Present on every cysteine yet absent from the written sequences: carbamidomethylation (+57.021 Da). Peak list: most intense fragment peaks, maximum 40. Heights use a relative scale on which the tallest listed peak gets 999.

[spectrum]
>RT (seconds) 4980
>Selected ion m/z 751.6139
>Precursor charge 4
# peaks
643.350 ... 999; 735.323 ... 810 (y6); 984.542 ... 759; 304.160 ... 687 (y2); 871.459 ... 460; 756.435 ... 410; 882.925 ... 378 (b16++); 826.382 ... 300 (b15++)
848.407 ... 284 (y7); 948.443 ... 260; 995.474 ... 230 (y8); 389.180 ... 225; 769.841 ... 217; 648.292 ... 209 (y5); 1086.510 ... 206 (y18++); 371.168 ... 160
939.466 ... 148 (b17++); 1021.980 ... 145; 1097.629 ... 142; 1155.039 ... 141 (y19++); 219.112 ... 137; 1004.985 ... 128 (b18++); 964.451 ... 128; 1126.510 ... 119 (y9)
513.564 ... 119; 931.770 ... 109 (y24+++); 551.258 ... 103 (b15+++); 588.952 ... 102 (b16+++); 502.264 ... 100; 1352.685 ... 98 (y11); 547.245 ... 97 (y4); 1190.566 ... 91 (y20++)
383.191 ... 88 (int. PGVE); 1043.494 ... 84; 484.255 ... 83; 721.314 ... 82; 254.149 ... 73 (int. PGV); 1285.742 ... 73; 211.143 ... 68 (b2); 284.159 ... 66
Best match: LPGVEQAHSCFGRPDIIMFISTQDER, 99%
Modifications: only the fixed ones
Chemical formula: C130H203N37O41S2
Theoretical neutral mass: 3002.4379 Da
Share of listed intensity explained: 49%
Bonds covered: 13 of 25
Observed mass: 3002.426 Da

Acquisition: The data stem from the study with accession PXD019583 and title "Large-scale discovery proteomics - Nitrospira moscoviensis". Taxonomy: Nitrospira moscoviensis. Sample conditions: run type: fraction series; strain: M-1; genome: NZ_CP011801.1; material: cells; medium: NOB mineral salts medium with nitrite; setting: membrane bioreactor, steady state; extract: soluble protein fraction, high pH reversed-phase fractionated; fraction: high pH fraction 7. Enzyme used for proteolysis: trypsin. Instrument = Q Exactive.